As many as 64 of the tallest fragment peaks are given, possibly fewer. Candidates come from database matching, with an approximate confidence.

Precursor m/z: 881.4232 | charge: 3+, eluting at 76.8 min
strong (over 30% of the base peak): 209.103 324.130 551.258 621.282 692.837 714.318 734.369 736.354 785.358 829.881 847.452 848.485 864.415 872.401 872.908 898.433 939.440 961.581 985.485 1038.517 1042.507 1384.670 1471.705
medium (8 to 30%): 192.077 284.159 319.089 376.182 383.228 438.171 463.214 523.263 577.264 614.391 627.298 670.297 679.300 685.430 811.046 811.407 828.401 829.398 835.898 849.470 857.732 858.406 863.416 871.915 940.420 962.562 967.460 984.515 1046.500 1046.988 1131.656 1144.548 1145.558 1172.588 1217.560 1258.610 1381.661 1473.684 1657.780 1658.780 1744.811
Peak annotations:
  209.103 b2
  324.130 b3
  376.182 y3
  438.171 b5
  463.214 y4
  523.263 a6
  551.258 b6
  621.282 y6
  692.837 y13++
  714.318 b7
  734.369 y7
  736.354 y14++
  785.358 b8
  829.398 y15++
  829.881 b16++
  847.452 y8
  872.908 y16++
  898.433 b9
  967.460 b10-H2O
  984.515 y9
  985.485 b10
  1046.500 y19++
  1172.588 y11
  1384.670 y13
  1471.705 y14
  1657.780 y15
  1658.780 y15 M+1
  1744.811 y16
Candidates, best first:
1. AHDGGIYAISWSPDSTHLLSASGD[+57.0215]K [0.70]
Observed mass: 2641.248 Da

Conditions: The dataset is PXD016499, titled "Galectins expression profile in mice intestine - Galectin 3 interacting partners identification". Origin (species): Mus musculus. Digestion protease: trypsin. The fragmentation method was HCD.